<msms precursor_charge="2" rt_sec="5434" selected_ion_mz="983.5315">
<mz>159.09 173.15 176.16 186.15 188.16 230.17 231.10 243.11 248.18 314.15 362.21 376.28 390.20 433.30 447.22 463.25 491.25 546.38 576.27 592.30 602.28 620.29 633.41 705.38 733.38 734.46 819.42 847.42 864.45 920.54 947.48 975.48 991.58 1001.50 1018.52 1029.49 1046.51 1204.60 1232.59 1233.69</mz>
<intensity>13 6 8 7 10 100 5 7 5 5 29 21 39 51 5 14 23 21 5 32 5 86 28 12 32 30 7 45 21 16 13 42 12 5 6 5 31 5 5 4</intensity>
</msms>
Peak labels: 376.28 -> y1 +K(tmt), 433.30 -> y2 +G, 546.38 -> y3 +L, 633.41 -> y4 +S, 734.46 -> y5 +T, 920.54 -> y6 +W, 991.58 -> y7 +A, 1233.69 -> y9 +NQ, 390.20 -> b1 +(tmt)-C(cam), 491.25 -> b2 +T, 620.29 -> b3 +E, 733.38 -> b4 +L, 847.42 -> b5 +N, 975.48 -> b6 +Q, 1046.51 -> b7 +A, 1232.59 -> b8 +W, 602.28 -> b3-H2O, 1029.49 -> b7-NH3, 362.21 -> a1, 463.25 -> a2, 592.30 -> a3, 705.38 -> a4, 819.42 -> a5, 947.48 -> a6, 1018.52 -> a7, 1204.60 -> a8, 231.10 -> internal TE, 243.11 -> internal NQ, 314.15 -> internal NQA, 159.09 -> W immonium, 230.17 -> intact tag
Rank 1: (tmt)-C(cam)TELNQAWTSLGK(tmt)
Confidence in the match: 99%
Chemical formula: C80[13C]8H142N20[15N]2O26S | Theoretical neutral mass: 1965.0395 Da | Precursor error: +4.5 ppm | Explained intensity: 91% | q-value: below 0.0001 | From protein: Spectrin alpha chain, non-erythrocytic 1 (Sptan1, P16546) | Neutral mass: 1965.048 Da

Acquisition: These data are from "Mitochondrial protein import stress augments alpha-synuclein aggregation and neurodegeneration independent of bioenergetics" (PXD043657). Sampled organism(s): Mus musculus. Sample details: material: spinal cord, Triton X-100 insoluble fraction; extract: 0.5% Triton X-100 insoluble fraction. Cleaved with trypsin. Instrument | Orbitrap Fusion Lumos.